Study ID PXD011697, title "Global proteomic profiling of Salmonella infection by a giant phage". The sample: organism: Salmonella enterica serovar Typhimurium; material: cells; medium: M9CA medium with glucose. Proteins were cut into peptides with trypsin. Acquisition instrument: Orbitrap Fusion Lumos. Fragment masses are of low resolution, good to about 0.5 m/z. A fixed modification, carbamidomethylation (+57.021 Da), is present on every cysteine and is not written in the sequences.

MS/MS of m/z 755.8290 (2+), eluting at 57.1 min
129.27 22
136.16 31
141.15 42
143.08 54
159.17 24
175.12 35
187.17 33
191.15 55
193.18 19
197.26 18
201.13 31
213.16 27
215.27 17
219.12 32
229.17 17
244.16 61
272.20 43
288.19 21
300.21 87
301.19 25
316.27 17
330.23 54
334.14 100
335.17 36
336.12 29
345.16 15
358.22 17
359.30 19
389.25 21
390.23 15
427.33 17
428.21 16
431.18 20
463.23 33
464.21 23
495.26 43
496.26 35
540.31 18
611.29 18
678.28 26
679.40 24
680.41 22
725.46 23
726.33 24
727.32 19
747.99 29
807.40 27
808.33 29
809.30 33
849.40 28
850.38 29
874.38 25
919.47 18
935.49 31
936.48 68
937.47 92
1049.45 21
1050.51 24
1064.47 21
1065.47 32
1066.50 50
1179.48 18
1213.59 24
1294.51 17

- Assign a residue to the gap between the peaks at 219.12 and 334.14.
  They sit 115.02 apart, and that matches aspartate (D) (residue mass 115.03).

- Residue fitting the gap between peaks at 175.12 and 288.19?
  The residue mass of leucine or isoleucine (L/I) is 113.08, which matches the gap of 113.07.

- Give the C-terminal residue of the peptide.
  Arginine, i.e. R.

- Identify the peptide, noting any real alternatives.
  {"SMDLEQECETLR": "secure"}

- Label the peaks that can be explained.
  y(1)+ at 175.12; a(2)+ at 191.15; b(2)-H2O+ at 201.13; b(2)+ at 219.12; y(2)+ at 288.19; b(3)-H2O+ at 316.27; b(3)+ at 334.14; y(3)+ at 389.25; y(5)+ at 678.28; y(6)+ at 807.40; y(7)+ at 935.49; y(8)+ at 1064.47

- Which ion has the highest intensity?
  The peak at m/z 334.14 is b(3)+: the first 3 residues (SMD), charge 1+.

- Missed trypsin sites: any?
  No, none.

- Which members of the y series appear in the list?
  y1, y2, y3, y5, y6, y7 and y8.

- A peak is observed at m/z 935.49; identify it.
  The ion at m/z 935.49 is y(7)+, corresponding to the last 7 residues (QECETLR), charge 1+.